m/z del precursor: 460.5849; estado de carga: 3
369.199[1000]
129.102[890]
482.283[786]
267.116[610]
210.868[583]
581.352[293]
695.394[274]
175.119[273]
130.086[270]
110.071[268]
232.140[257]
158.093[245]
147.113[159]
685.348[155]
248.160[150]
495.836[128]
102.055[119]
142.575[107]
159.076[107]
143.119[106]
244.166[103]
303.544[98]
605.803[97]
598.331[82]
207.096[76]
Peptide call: NAKEEINVLHGR (99%)
Precursor error: +0.8 ppm
Matched intensity: 51%
From protein: Fibroleukin (FGL2, Q14314)
Organism: Homo sapiens
Observed mass: 1378.733 Da
Order taken from the database: N1-I6
Annotation: 102.055: imm. E; 110.071: imm. H; 158.093: a(2); 175.119: y(1); 232.140: y(2); 369.199: y(3); 482.283: y(4); 581.352: y(5); 685.348: b(6); 695.394: y(6)

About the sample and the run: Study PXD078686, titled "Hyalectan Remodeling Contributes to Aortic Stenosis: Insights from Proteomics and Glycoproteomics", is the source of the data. Sample: Homo sapiens. Conditions of this sample: material: aortic valve leaflet; extract: 4 M guanidine hydrochloride extract (core matrisome), deglycosylated. Digested with trypsin. Setup: Q Exactive HF, HCD.